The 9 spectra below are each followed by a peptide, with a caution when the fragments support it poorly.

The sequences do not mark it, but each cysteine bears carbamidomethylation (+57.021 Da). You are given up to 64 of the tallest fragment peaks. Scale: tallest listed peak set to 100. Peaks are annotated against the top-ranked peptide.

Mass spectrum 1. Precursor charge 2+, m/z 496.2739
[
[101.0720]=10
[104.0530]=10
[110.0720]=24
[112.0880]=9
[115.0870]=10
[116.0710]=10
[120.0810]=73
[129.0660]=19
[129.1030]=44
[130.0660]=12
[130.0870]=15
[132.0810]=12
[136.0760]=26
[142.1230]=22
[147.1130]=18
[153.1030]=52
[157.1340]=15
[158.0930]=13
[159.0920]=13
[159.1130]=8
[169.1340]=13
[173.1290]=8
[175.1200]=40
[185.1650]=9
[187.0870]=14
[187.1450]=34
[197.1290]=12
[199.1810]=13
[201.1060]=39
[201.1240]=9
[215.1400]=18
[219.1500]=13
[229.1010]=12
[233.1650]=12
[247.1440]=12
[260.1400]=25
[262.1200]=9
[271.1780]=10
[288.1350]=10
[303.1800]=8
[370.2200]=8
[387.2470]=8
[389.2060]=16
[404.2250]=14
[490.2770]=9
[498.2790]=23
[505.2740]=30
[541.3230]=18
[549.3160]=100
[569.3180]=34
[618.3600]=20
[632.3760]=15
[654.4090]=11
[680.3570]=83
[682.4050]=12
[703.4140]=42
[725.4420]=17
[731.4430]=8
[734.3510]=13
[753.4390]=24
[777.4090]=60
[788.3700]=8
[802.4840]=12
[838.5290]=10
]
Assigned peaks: 175.1200 [y1] | 632.3760 [y6] | 703.4140 [y7] | 288.1350 [b2] | 158.0930 [y1-NH3] | 260.1400 [a2] | 112.0880 [Imm-R-NH3] | 159.0920 [Imm-W]
Plausible peptides:
1. TWAGSILSR with an M+1 precursor [0.45]

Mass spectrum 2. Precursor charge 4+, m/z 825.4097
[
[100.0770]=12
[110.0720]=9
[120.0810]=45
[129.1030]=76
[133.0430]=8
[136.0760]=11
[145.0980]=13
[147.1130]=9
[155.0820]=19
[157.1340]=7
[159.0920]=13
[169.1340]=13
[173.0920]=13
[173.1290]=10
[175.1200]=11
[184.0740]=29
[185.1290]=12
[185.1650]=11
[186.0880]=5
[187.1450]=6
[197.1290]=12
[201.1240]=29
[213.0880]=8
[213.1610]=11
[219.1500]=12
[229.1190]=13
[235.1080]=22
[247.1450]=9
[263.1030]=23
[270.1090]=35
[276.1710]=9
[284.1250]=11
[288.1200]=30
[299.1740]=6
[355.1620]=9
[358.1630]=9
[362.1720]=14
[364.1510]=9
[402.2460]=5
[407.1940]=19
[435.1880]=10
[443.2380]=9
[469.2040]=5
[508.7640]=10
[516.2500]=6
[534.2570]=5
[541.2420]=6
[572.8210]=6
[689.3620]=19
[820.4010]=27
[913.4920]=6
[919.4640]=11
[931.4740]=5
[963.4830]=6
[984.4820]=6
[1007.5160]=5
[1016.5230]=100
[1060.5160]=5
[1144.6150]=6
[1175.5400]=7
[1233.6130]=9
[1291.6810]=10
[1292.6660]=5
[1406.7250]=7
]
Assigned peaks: 175.1200 [y1] | 402.2460 [y3] | 689.3620 [y6] | 820.4010 [y7] | 919.4640 [y8] | 1016.5230 [y9] | 508.7640 [y9^2+] | 1144.6150 [y10] | 1291.6810 [y11] | 1406.7250 [y12] | 963.4830 [y16^2+] | 1233.6130 [y21^2+] | 173.0920 [b2] | 288.1200 [b3] | 435.1880 [b4] | 534.2570 [b5] | 155.0820 [b2-H2O] | 270.1090 [b3-H2O] | 516.2500 [b5-H2O] | 145.0980 [a2] | 407.1940 [a4] | 157.1340 [internal-LA-CO] | 169.1340 [internal-PV-CO] | 185.1290 [internal-LA] | 185.1650 [internal-VL-CO] | 186.0880 [internal-AN] | 197.1290 [internal-PV] | 213.0880 [internal-PD] | 213.1610 [internal-VL] | 219.1500 [internal-FV-CO] | 235.1080 [internal-DF-CO] | 247.1450 [internal-FV] | 263.1030 [internal-DF] | 276.1710 [internal-FK] | 284.1250 [internal-PDA] | 299.1740 [internal-LAN] | 355.1620 [internal-PDAA] | 362.1720 [internal-DFV] | 364.1510 [internal-TDF] | 541.2420 [internal-PDAAW] | 120.0810 [Imm-F] | 136.0760 [Imm-Y] | 159.0920 [Imm-W]
Plausible peptides:
1. ATDFVLANPDAAWKEYVDFKPVMGTELNR with an M+1 precursor [0.70]
2. ATDFVLAN[Deamidated]PDAAWKEYVDFKPVMGTELNR [0.25]
From protein: 4-amino-5-hydroxymethyl-2-methylpyrimidine phosphate synthase (nmt-1, A7UXC1); Protein positions: 227-255

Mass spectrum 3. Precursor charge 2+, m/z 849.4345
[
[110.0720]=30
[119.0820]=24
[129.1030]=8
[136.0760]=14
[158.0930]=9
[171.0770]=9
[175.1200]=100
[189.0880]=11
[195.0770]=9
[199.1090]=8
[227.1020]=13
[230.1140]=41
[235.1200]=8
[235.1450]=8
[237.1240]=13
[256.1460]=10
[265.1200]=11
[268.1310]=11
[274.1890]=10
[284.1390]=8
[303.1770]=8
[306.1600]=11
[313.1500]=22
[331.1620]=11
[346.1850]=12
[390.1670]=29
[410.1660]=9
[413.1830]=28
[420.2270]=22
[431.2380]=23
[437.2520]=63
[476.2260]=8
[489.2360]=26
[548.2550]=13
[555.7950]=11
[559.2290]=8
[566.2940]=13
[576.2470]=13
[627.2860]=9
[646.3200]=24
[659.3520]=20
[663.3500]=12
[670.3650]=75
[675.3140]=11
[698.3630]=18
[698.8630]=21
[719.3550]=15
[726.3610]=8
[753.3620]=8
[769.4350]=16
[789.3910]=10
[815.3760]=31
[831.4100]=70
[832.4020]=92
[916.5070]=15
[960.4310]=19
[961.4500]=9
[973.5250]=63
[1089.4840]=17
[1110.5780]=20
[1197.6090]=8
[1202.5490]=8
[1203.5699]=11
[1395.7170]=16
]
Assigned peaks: 175.1200 [y1] | 346.1850 [y3] | 670.3650 [y6] | 769.4350 [y7] | 916.5070 [y8] | 973.5250 [y9] | 1110.5780 [y10] | 555.7950 [y10^2+] | 1197.6090 [y11] | 1395.7170 [y13] | 698.3630 [y13^2+] | 189.0880 [b2] | 158.0930 [y1-NH3] | 171.0770 [b2-H2O] | 110.0720 [Imm-H] | 698.8630 [y13^2+ 13C]
Plausible peptides:
1. STLPTSHGFVPQVGNR with an M+1 precursor [0.90]
Modifications: none; Share of listed intensity explained: 33%; Bond coverage: 10 of 15; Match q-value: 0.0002; From protein: Hercynylcysteine sulfoxide lyase (egt-2, A7UX13); Protein positions: 270-285

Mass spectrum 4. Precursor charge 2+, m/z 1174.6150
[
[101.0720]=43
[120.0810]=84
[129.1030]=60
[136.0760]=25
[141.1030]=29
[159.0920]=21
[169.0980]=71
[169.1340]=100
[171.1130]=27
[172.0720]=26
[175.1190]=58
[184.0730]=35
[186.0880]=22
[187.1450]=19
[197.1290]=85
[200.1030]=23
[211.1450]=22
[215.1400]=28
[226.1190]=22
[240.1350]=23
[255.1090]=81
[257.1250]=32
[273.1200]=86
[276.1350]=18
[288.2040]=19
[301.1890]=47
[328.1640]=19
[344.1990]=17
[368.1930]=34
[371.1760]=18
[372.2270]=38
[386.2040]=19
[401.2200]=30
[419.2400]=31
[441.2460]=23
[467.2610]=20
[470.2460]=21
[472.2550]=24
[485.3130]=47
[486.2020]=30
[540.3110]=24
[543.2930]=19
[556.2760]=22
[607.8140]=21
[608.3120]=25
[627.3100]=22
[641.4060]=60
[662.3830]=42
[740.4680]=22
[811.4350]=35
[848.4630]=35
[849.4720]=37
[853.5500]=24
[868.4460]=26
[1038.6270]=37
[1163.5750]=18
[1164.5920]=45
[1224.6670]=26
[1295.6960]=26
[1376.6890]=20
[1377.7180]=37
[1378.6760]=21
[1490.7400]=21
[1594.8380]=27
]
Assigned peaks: 175.1190 [y1] | 288.2040 [y2] | 662.3830 [y6] | 848.4630 [y7] | 1163.5750 [y9] | 1376.6890 [y12] | 172.0720 [b2] | 273.1200 [b3] | 386.2040 [b4] | 255.1090 [b3-H2O] | 368.1930 [b4-H2O] | 467.2610 [b5-H2O] | 1164.5920 [p-NH3^2+] | 101.0720 [Imm-Q] | 159.0920 [Imm-W] | 849.4720 [y7 13C]
Plausible peptides:
1. GNTLVGQGELGGVWEWTSSVLR with an M+3 precursor [0.90]
Modifications: none; Share of listed intensity explained: 28%; Bond coverage: 9 of 21; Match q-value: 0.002; From protein: Ergothioneine biosynthesis protein 1 (egt-1, Q7RX33); Protein positions: 791-812

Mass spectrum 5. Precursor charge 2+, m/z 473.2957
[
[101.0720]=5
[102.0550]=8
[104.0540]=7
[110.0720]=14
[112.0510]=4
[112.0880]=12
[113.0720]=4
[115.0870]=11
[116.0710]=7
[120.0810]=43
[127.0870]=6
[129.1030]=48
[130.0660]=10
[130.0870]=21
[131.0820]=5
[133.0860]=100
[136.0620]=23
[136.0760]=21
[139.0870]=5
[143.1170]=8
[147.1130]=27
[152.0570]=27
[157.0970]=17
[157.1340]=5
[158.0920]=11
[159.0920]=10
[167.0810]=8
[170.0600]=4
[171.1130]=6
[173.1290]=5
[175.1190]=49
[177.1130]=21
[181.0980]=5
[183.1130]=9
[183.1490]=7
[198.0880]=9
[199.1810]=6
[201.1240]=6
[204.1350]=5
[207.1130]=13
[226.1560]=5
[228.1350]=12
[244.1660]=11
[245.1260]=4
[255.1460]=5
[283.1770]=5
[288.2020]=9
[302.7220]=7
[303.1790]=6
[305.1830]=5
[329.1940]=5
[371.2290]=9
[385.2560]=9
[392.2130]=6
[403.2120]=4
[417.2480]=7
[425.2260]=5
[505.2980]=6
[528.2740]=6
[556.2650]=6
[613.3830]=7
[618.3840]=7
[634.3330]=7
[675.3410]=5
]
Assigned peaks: 147.1130 [y1] | 204.1350 [y2] | 305.1830 [y3] | 392.2130 [y4] | 505.2980 [y5] | 618.3840 [y6] | 157.0970 [b2] | 228.1350 [b3] | 130.0870 [y1-NH3] | 139.0870 [b2-H2O] | 129.1030 [a2]
Plausible peptides:
1. VGAVLLSTGK with an M+1 precursor [0.99]
Modifications: none; Share of listed intensity explained: 21%; Bond coverage: 8 of 9; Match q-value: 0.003; From protein: Cytidine deaminase (NCU08359, Q7SGQ6); Protein positions: 54-63

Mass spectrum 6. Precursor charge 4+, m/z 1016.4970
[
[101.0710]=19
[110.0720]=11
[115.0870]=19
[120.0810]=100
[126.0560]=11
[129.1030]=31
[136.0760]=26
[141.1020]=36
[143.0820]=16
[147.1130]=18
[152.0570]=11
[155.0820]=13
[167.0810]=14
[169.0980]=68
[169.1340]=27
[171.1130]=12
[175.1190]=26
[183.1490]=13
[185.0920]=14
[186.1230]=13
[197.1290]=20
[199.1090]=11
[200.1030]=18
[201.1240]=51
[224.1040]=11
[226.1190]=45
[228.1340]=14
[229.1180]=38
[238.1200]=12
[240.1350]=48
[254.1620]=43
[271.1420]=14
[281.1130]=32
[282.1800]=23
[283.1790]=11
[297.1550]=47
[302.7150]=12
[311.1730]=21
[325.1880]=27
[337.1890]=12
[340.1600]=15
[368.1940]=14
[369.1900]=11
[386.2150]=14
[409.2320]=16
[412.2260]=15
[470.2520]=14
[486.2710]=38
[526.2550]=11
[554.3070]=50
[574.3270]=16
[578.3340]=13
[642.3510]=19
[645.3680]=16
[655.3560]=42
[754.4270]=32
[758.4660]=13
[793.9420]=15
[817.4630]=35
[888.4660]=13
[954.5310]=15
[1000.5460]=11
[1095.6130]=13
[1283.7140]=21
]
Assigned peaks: 175.1190 [y1] | 386.2150 [y3] | 554.3070 [y5] | 655.3560 [y6] | 754.4270 [y7] | 954.5310 [y9] | 1000.5460 [b10] | 369.1900 [y3-NH3] | 101.0710 [Imm-Q] | 136.0760 [Imm-Y]
Plausible peptides:
1. KPATMSTLGIVEDTPASPTLGPSY[Phospho]LQEDGASLVTPAPNR with an M+1 precursor [0.35]
2. KPATMSTLGIVEDT[Phospho]PASPTLGPSYLQEDGASLVTPAPNR with an M+1 precursor [0.10]

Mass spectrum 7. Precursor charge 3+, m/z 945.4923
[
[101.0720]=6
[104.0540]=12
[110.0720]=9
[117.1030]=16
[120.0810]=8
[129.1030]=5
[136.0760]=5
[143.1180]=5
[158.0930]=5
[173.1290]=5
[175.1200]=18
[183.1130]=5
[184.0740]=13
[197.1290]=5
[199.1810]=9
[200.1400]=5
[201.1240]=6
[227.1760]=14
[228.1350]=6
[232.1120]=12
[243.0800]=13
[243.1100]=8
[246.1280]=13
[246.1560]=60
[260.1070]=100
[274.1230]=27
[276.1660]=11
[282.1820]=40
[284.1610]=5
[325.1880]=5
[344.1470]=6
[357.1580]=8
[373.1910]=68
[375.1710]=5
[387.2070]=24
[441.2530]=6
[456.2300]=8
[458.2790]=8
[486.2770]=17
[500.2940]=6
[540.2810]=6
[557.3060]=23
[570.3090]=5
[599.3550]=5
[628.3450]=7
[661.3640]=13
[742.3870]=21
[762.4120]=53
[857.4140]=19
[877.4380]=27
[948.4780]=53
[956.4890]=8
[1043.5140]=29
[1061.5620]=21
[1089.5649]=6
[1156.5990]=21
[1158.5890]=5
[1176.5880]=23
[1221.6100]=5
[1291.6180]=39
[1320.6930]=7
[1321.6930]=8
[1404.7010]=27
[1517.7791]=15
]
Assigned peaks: 175.1200 [y1] | 246.1560 [y2] | 557.3060 [y5] | 628.3450 [y6] | 742.3870 [y7] | 857.4140 [y8] | 956.4890 [y9] | 1043.5140 [y10] | 1156.5990 [y11] | 274.1230 [b3] | 375.1710 [b4] | 1320.6930 [b13] | 158.0930 [y1-NH3] | 540.2810 [y5-NH3] | 357.1580 [b4-H2O] | 456.2300 [b5-H2O] | 246.1280 [a3] | 101.0720 [Imm-Q] | 104.0540 [Imm-M] | 110.0720 [Imm-H] | 1321.6930 [b13 13C]
Plausible peptides:
1. AAMTVALTHPDLVQN[Deamidated]IISVDNAPVDAR with an M+2 precursor [0.55]
2. AAMTVALTHPDLVQNIISVDNAPVDAR with an M+3 precursor [0.20]
3. AAMTVALTHPDLVQ[Deamidated]NIISVDNAPVDAR with an M+2 precursor [0.15]
From protein: Mitochondrial hydrolase (NCU01454, A3RNH6); Protein positions: 170-196

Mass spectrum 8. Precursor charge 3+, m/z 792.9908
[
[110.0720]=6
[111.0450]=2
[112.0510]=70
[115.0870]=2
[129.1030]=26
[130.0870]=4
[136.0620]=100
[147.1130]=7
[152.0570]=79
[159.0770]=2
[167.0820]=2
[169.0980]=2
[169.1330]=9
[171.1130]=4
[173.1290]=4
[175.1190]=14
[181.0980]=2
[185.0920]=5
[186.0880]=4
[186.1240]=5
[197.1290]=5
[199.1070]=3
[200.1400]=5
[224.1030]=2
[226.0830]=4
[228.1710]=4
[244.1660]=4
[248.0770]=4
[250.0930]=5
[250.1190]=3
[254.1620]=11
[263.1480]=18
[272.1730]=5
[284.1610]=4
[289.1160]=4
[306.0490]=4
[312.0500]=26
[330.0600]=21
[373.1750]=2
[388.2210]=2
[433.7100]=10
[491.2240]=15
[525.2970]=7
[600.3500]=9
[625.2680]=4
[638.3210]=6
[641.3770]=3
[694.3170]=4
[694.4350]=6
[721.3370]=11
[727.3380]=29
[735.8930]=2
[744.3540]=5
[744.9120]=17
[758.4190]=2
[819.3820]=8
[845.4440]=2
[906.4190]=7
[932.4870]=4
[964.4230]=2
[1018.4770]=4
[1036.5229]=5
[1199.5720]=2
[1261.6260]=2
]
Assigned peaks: 175.1190 [y1] | 600.3500 [y5] | 758.4190 [y7] | 845.4440 [y8] | 932.4870 [y9] | 254.1620 [b2] | 525.2970 [b4] | 263.1480 [b4^2+] | 433.7100 [b7^2+] | 491.2240 [b8^2+] | 964.4230 [b8-NH3]
Plausible peptides:
1. RPRDPEDDES[Phospho]S[Phospho]SSGTPLSQR with an M+1 precursor [0.65]
2. RPRDPEDDESS[Phospho]S[Phospho]SGTPLSQR with an M+1 precursor [0.10]
3. RPRDPEDDES[Phospho]SS[Phospho]SGTPLSQR with an M+1 precursor [0.10]
From protein: E3 ubiquitin-protein ligase UBR1-like winged-helix domain-containing protein (NCU02609, V5IP88); Protein positions: 526-545

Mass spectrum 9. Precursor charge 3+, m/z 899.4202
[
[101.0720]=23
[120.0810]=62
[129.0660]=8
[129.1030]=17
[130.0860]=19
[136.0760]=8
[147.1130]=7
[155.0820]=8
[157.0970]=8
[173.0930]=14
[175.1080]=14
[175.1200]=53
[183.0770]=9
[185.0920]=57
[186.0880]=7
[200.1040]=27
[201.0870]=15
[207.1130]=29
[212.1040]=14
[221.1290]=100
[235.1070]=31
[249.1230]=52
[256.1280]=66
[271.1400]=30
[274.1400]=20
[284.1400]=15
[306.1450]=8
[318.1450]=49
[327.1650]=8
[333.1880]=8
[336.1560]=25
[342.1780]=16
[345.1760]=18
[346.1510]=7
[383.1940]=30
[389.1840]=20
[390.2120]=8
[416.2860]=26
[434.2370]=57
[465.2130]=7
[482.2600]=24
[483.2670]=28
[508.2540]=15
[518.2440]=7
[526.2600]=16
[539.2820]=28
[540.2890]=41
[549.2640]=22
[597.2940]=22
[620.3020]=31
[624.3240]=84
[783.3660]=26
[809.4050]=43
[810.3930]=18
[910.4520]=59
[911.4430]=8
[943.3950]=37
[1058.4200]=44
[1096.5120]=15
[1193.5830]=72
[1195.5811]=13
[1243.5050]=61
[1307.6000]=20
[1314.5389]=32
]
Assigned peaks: 175.1200 [y1] | 390.2120 [y3] | 624.3240 [y5] | 809.4050 [y7] | 910.4520 [y8] | 1096.5120 [y9] | 1193.5830 [y10] | 597.2940 [y10^2+] | 274.1400 [b3] | 345.1760 [b4] | 810.3930 [y14-NH3^2+] | 185.0920 [b2-H2O] | 256.1280 [b3-H2O] | 327.1650 [b4-H2O] | 526.2600 [b6-H2O] | 175.1080 [a2] | 271.1400 [internal-AAQ] | 342.1780 [internal-AAQA] | 101.0720 [Imm-Q]
Plausible peptides:
1. TTAAQAAQAEDSELNPWTGQPHSQR with an M+2 precursor [0.60]
2. TTAAQAAQAEDSELN[Deamidated]PWTGQPHSQR with an M+1 precursor [0.25]
3. TTAAQAAQ[Deamidated]AEDSELNPWTGQPHSQR with an M+1 precursor [0.05]
From protein: RNA helicase (NCU01612, Q1K557); Protein positions: 69-93

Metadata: Sampled organism(s): Neurospora crassa. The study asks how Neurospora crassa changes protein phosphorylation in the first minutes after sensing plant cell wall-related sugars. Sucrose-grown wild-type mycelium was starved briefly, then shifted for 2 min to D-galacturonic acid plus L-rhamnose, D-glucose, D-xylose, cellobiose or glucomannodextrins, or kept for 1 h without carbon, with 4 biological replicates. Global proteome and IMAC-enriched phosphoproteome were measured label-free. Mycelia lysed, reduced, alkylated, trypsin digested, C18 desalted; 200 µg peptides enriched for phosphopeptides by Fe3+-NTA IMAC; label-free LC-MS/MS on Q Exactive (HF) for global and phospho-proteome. Proteins were cut into peptides with trypsin.